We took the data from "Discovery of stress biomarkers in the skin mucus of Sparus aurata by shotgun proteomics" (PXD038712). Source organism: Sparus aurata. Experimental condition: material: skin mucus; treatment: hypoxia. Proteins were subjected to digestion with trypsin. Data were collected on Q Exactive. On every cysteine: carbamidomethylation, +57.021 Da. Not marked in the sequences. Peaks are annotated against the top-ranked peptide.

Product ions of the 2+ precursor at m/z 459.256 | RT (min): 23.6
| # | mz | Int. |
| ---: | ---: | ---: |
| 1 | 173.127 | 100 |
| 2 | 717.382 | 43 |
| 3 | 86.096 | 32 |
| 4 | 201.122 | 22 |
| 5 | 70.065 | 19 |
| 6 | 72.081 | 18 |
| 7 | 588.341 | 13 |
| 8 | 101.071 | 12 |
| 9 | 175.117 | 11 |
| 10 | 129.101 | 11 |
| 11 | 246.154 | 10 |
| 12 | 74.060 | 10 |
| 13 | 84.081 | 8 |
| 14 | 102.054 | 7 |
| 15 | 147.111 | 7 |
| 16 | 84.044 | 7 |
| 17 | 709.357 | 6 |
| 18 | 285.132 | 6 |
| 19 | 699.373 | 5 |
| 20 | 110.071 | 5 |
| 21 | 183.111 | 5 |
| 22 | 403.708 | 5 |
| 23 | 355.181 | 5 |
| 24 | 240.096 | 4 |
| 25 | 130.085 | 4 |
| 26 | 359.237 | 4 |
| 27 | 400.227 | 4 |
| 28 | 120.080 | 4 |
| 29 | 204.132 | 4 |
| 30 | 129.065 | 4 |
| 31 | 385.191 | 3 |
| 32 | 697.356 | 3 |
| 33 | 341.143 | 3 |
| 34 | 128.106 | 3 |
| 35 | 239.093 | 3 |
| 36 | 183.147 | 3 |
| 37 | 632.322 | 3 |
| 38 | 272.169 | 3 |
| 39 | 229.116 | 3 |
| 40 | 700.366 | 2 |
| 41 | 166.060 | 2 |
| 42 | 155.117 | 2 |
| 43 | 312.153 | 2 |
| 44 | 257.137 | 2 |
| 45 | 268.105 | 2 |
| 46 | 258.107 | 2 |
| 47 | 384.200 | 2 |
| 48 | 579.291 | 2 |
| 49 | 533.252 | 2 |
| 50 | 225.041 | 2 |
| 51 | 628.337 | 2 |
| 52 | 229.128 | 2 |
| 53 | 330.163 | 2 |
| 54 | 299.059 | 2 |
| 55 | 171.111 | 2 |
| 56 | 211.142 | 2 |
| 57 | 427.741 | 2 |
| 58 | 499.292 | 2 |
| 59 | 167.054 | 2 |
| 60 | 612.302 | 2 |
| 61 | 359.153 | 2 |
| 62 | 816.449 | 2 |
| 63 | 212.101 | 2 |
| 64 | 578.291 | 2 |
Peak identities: 173.127 is a(2)+, 717.382 is y(6)+, 86.096 is immonium L/I, 201.122 is b(2)+, 72.081 is immonium V, 588.341 is y(5)+, 101.071 is immonium Q, 175.117 is y(1)+, 246.154 is y(2)+, 74.060 is a(1)+, 102.054 is immonium E, 84.044 is immonium E-H2O, 699.373 is y(6)-H2O+, 183.111 is b(2)-H2O+, 240.096 is int(EQ-H2O), 359.237 is y(3)+, 341.143 is int(EQT-H2O), 229.116 is int(VE), 312.153 is b(3)-H2O+, 258.107 is int(EQ), 229.128 is y(2)-NH3+, 330.163 is b(3)+, 359.153 is int(EQT), 816.449 is y(7)+
Ranked matches:
1. TVEQTIAR, probability 0.99
Mods: none; Bond coverage: 6 of 7; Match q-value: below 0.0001; Taxon: Sparus aurata; Precursor neutral mass: 916.497 Da; Residues whose order the peaks leave open: Q4-T5